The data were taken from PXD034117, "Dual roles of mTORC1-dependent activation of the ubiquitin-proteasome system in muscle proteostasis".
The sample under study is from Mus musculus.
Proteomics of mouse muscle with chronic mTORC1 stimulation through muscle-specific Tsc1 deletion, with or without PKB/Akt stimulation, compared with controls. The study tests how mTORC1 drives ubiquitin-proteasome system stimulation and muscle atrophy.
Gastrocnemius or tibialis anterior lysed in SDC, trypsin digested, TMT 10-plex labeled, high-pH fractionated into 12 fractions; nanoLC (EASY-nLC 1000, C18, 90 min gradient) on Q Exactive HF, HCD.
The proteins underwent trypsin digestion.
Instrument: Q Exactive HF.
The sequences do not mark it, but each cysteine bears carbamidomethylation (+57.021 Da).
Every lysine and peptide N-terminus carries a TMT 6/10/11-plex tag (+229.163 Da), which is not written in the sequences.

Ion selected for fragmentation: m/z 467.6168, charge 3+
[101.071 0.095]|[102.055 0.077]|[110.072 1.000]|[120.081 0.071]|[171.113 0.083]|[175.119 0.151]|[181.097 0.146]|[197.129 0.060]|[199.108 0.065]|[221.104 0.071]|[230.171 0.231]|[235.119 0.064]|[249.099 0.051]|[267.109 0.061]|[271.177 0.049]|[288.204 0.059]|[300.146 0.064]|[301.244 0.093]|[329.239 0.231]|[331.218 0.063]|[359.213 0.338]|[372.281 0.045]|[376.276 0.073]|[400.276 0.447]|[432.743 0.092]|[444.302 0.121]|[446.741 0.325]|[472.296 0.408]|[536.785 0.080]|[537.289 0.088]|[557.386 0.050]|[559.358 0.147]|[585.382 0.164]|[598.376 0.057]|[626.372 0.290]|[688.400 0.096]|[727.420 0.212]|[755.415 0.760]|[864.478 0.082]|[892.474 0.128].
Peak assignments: 101.071 immonium Q, 102.055 immonium E, 175.119 y1, 230.171 whole tag, 271.177 y2-NH3, 288.204 y2, 331.218 a1, 359.213 b1, 444.302 a2, 472.296 b2, 557.386 a3, 559.358 y5, 585.382 b3, 688.400 y6
Sequences that fit: {"ELLQESALIR": "99%"}
Chemical formula: C59[13C]4H110N15[15N]O19; Explained intensity: 30%; Organism: Mus musculus; Observed mass: 1399.829 Da; Residues the ladder does not order: S6-L8